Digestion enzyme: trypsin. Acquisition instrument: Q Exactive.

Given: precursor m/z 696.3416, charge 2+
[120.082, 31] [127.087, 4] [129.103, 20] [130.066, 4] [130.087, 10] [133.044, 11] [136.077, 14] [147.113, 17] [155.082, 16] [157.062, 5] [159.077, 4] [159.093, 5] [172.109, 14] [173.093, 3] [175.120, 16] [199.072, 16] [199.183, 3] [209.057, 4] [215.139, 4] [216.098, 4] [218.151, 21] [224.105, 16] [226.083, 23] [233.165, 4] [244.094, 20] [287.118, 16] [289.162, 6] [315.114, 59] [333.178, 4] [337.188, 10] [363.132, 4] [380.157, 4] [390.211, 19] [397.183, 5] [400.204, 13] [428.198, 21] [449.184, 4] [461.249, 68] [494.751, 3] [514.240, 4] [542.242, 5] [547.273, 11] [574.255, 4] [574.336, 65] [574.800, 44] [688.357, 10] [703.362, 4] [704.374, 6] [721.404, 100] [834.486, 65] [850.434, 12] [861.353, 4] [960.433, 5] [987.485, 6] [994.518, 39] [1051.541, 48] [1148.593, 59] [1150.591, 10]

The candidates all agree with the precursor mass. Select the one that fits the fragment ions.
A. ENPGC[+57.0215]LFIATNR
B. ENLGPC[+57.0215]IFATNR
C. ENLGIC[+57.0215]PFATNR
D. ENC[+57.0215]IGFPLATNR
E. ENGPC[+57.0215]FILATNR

A
Matching the b and y ions to the spectrum gives 12 for A, 8 for B, 7 for C, 8 for D and 10 for E.

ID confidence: 0.99
Interpreted peaks: 721.404 y6 | 461.249 y4 | 834.486 y7 | 574.336 y5 | 1148.593 y10 | 315.114 int PGC[+57.0215] | 1051.541 y9 | 574.800 y10^2+ | 994.518 y8 | 120.082 imm. F | 226.083 b2-H2O | 428.198 int PGC[+57.0215]L | 244.094 b2 | 390.211 y3 | 155.082 int PG | 175.120 y1 | 133.044 imm. C(cam) | 289.162 y2 | 704.374 y6-NH3 | 380.157 b4-H2O | 216.098 a2 | 127.087 int PG-CO | 173.093 int AT